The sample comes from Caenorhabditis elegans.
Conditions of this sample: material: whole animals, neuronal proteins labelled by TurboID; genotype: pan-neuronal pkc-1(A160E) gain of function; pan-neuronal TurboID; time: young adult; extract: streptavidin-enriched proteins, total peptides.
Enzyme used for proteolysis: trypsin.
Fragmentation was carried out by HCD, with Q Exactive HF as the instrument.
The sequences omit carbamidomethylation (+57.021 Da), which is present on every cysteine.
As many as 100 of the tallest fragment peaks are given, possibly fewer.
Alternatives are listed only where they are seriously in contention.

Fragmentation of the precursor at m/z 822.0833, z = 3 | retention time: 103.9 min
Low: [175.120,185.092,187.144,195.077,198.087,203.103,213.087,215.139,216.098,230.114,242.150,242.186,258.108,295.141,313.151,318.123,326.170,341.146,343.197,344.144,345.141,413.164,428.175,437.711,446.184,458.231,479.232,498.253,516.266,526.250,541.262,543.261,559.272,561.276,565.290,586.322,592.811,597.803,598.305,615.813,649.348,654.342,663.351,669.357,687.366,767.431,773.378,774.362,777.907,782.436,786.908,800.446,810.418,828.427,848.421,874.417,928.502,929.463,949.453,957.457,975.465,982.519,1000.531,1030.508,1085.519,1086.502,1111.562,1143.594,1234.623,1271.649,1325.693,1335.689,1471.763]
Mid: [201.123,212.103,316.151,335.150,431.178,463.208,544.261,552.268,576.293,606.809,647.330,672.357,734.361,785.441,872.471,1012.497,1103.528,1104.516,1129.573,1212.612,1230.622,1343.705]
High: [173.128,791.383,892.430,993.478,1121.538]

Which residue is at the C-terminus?
Arginine (R)

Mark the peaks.
173.128 = a2 | 175.120 = y1 | 185.092 = internal TT-18 | 187.144 = internal TI-28 | 198.087 = internal SQ-18 | 201.123 = b2 | 203.103 = internal TT | 212.103 = internal QT-18 | 215.139 = internal TI | 216.098 = internal SQ | 230.114 = internal QT | 242.150 = internal IQ | 242.186 = internal LK | 258.108 = internal QE | 316.151 = b3 | 318.123 = y2-17 | 335.150 = y2 | 343.197 = internal TIQ | 344.144 = internal LDD | 345.141 = internal SQE | 413.164 = b4-18 | 431.178 = b4 | 437.711 = y8-18^2+ | 446.184 = y3-17 | 463.208 = y3 | 516.266 = a5 | 526.250 = b5-18 | 544.261 = b5 | 552.268 = y10-18^2+ | 561.276 = y10^2+ | 565.290 = b10^2+ | 576.293 = y4 | 606.809 = b11-18^2+ | 615.813 = b11^2+ | 647.330 = y5 | 654.342 = b6-18 | 663.351 = b12-18^2+ | 672.357 = b6 | 734.361 = y6 | 767.431 = b7-18 | 773.378 = y7-18 | 774.362 = y7-17 | 777.907 = b14-18^2+ | 785.441 = b7 | 786.908 = b14^2+ | 791.383 = y7 | 828.427 = b15-18^2+ | 872.471 = b8 | 874.417 = y8-18 | 892.430 = y8 | 975.465 = y9-18 | 982.519 = b9-18 | 993.478 = y9 | 1000.531 = b9 | 1103.528 = y10-18 | 1104.516 = y10-17 | 1111.562 = b10-18 | 1121.538 = y10 | 1129.573 = b10 | 1212.612 = b11-18 | 1230.622 = b11 | 1234.623 = y11 | 1325.693 = b12-18 | 1343.705 = b12 | 1471.763 = b13

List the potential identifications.
SLDDLKLSQETIQTTGSAIQCR
Chance of being right: 0.99

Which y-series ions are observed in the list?
y1, y2, y3, y4, y5, y6, y7, y8, y9, y10 and y11.